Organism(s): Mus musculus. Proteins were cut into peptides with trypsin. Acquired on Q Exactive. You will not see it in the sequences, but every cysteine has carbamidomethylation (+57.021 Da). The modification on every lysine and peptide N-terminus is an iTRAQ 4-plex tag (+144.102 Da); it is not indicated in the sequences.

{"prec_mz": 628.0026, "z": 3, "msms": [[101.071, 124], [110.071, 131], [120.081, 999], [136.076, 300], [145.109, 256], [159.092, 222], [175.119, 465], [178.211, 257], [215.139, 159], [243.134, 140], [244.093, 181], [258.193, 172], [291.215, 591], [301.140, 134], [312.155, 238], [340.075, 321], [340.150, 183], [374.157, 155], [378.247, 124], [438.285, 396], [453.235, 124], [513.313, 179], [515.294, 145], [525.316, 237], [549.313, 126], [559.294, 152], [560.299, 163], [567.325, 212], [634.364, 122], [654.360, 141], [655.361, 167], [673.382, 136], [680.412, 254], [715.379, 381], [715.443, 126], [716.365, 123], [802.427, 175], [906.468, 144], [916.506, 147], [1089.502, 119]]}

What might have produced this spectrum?
LLDDNMDQLIEFK 0.99

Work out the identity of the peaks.
imm. F (120.081), y1 (291.215), y2 (438.285), b5 (715.379), cleaved tag (145.109), y4 (680.412), y3 (567.325), b1 (258.193), y3-H2O (549.313), imm. Q (101.071), b8 (1089.502)